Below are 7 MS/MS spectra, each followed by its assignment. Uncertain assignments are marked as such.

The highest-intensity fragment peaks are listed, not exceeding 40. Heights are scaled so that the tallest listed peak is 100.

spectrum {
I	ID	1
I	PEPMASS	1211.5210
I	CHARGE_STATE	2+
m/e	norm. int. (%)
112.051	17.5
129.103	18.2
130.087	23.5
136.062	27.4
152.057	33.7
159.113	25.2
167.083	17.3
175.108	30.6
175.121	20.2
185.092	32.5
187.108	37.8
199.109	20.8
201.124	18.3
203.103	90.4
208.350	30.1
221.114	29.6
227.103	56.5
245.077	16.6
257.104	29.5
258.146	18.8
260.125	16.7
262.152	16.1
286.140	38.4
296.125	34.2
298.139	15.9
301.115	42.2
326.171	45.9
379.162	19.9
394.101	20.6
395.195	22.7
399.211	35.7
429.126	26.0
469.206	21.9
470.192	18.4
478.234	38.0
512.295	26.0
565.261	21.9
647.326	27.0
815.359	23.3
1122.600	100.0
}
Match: SVANDLNGNDAVSYSTS(+79.97)PEVTTT
How sure: toss-up, 40%
Also possible: SVANDLNGNDAVS(+79.97)YSTSPEVTTT, long shot, 10%; SVANDLNGNDAVSYS(+79.97)TSPEVTTT, long shot, 5%; SVANDLNGNDAVSYST(+79.97)SPEVTTT, long shot, 5%
These differ only in where the modification sits.
Observed mass: 2421.027 Da
Assignments, assuming the first:
  221.114 y2
  647.326 y6
  187.108 b2
  258.146 b3
  203.103 y2-H2O
  469.206 b5-H2O
  470.192 b5-NH3
  159.113 a2
  286.140 DAV internal
  301.115 AND internal
  326.171 PEV internal
  394.101 S(+79.97)PE internal

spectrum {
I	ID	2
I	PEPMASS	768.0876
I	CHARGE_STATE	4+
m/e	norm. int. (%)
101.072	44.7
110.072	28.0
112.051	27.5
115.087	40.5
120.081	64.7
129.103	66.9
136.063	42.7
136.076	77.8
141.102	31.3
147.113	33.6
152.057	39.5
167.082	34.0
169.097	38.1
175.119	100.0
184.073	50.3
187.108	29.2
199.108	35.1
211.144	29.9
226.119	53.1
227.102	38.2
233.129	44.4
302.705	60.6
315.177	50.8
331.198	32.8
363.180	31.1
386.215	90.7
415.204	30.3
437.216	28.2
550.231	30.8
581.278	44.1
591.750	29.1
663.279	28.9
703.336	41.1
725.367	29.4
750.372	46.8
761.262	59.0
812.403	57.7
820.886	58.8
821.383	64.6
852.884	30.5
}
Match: M(+15.99)SADHYHGIATPAPPGAGGPQQSGNVS(+79.97)PGGR picked at isotope +2
How sure: long shot, 35%
Also possible: none close
Observed mass: 3068.321 Da (M+2 peak)
Assignments:
  175.119 y1
  386.215 y4
  550.231 b10^2
  725.367 y8-H3PO4
  812.403 y9-H3PO4
  591.750 b11-H2O^2
  226.119 PGA internal
  437.216 PPGAGG internal
  101.072 imm. Q
  110.072 imm. H
  136.076 imm. Y

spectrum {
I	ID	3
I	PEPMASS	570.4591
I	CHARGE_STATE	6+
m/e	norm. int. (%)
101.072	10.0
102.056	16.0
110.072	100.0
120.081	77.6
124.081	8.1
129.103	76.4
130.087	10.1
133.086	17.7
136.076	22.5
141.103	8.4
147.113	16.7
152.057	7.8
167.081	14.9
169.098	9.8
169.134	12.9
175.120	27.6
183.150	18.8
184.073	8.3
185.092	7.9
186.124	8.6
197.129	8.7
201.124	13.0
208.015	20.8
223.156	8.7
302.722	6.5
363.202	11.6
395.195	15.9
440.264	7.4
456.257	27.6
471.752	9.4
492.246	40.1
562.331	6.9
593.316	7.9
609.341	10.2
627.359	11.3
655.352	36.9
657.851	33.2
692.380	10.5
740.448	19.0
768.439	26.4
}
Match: SRPVSQLPPPAEPISSSGFPS(+79.97)PATTHAHLNKK picked at isotope +2
How sure: toss-up, 55%
Also possible: none close
Observed mass: 3416.711 Da (M+2 peak)
Assignments:
  147.113 y1
  609.341 y11^2
  440.264 b4
  655.352 b6
  768.439 b7
  129.103 y1-H2O
  130.087 y1-NH3
  692.380 y13-H3PO4^2
  627.359 a6
  363.202 PPPA internal
  395.195 PPAE internal
  492.246 PPPAE internal
  101.072 imm. Q
  102.056 imm. E
  110.072 imm. H
  120.081 imm. F

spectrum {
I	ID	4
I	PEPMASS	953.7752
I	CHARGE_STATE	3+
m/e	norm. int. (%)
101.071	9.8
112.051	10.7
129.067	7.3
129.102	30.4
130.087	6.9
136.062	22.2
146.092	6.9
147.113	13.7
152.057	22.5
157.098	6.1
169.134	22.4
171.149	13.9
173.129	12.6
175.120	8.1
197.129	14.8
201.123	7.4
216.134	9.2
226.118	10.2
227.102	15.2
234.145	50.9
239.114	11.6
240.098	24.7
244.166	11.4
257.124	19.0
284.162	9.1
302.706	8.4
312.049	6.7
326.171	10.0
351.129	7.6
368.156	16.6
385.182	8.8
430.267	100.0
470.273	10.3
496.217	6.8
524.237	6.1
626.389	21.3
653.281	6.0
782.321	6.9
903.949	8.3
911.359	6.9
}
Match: QQS(+79.97)FDEIYGPPENFLEIEVRNPR picked at isotope +2
How sure: long shot, 30%
Also possible: QQSFDEIY(+79.97)GPPEN(+0.98)FLEIEVRNPR picked at isotope +1, long shot, 15%; QQSFDEIY(+79.97)GPPENFLEIEVRNPR picked at isotope +2, long shot, 10%
Observed mass: 2858.304 Da (M+2 peak)
Assignments, assuming the first:
  175.120 y1
  257.124 b2
  239.114 b2-H2O
  240.098 b2-NH3
  101.071 a1

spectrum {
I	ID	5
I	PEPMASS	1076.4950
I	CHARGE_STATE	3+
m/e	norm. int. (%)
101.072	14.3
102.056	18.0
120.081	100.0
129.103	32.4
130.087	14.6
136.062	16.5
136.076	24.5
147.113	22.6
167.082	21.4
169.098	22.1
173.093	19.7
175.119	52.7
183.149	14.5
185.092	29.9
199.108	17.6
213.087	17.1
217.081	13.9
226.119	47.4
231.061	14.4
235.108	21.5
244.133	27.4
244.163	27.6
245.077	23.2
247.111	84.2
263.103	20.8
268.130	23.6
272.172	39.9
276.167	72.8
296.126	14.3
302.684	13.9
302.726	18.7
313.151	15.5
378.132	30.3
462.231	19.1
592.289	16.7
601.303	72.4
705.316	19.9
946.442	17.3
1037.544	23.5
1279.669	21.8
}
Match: RVIPAAGGDAEIEPSEAPDS(+79.97)PPATSEPPMEK picked at isotope +2
How sure: toss-up, 40%
Also possible: RVIPAAGGDAEIEPSEAPDSPPATS(+79.97)EPPMEK picked at isotope +2, long shot, 5%; RVIPAAGGDAEIEPS(+79.97)EAPDSPPATSEPPMEK picked at isotope +2, long shot, 5%; RVIPAAGGDAEIEPSEAPDSPPAT(+79.97)SEPPMEK picked at isotope +2, long shot, 5%
These differ only in where the modification sits.
Observed mass: 3226.463 Da (M+2 peak)
Assignments, assuming the first:
  147.113 y1
  601.303 y5
  592.289 y11^2
  1037.544 b11
  1279.669 b13
  129.103 y1-H2O
  130.087 y1-NH3
  120.081 b2-NH3^2
  102.056 imm. E

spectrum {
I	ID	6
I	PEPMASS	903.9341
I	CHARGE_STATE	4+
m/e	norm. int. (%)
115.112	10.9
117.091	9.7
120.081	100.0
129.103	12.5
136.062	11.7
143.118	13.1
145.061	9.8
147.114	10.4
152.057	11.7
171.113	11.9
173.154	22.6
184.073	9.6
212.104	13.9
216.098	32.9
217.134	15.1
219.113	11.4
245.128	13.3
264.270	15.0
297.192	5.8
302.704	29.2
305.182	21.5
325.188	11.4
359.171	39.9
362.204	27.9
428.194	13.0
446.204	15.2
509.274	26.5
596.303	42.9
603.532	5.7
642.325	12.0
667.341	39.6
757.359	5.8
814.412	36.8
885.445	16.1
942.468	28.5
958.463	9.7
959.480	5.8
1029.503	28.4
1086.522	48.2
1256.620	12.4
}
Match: TNPFNSITTPGGLVS(+79.97)PTAGASSAFGLGSGAFASFGSAK picked at isotope +1
How sure: long shot, 30%
Also possible: TNPFNSITT(+79.97)PGGLVSPTAGASSAFGLGSGAFASFGSAK picked at isotope +1, long shot, 30%; TNPFNS(+79.97)ITTPGGLVSPTAGASSAFGLGSGAFASFGSAK picked at isotope +1, long shot, 10%; TNPFNSIT(+79.97)TPGGLVSPTAGASSAFGLGSGAFASFGSAK picked at isotope +1, long shot, 5%
These differ only in where the modification sits.
Observed mass: 3611.707 Da (M+1 peak)
Assignments, assuming the first:
  147.114 y1
  305.182 y3
  362.204 y4
  509.274 y5
  596.303 y6
  667.341 y7
  814.412 y8
  885.445 y9
  942.468 y10
  1029.503 y11
  1086.522 y12
  1256.620 y14
  216.098 b2
  129.103 y1-H2O
  757.359 b7-NH3
  958.463 b9-H2O
  143.118 GL-CO internal
  145.061 GS internal
  171.113 GL internal
  212.104 NP internal
  217.134 PF-CO internal
  219.113 AF internal
  245.128 PF internal
  325.188 PGGL internal
  359.171 NPF internal
  446.204 PFNS internal
  120.081 imm. F

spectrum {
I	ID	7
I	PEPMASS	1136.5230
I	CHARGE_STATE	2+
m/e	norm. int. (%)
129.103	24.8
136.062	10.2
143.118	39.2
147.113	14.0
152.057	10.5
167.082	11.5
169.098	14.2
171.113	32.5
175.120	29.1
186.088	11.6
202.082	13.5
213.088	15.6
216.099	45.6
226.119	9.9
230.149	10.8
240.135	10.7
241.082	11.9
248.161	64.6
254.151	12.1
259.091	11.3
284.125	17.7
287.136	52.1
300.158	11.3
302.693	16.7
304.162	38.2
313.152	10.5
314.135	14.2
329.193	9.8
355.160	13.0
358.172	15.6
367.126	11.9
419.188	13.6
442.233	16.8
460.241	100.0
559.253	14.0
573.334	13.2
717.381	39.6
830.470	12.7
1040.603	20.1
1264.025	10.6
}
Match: TNAANSPS(+79.97)VAAS(+79.97)PLLGSLPDTK picked at isotope +1
How sure: likely, 70%
Also possible: TNAANS(+79.97)PSVAAS(+79.97)PLLGSLPDTK picked at isotope +1, long shot, 25%
These differ only in where the modification sits.
Observed mass: 2271.031 Da (M+1 peak)
Assignments, assuming the first:
  147.113 y1
  248.161 y2
  460.241 y4
  573.334 y5
  717.381 y7
  830.470 y8
  1040.603 y10
  216.099 b2
  287.136 b3
  358.172 b4
  559.253 b6
  129.103 y1-H2O
  230.149 y2-H2O
  442.233 y4-H2O
  143.118 VA-CO internal
  171.113 VA internal
  186.088 NA internal
  202.082 NS internal
  213.088 PD internal
  314.135 PDT internal

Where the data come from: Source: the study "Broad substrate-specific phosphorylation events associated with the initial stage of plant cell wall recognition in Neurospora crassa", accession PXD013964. Sampled organism(s): Neurospora crassa. The sample was digested using trypsin. Acquisition was done on Q Exactive.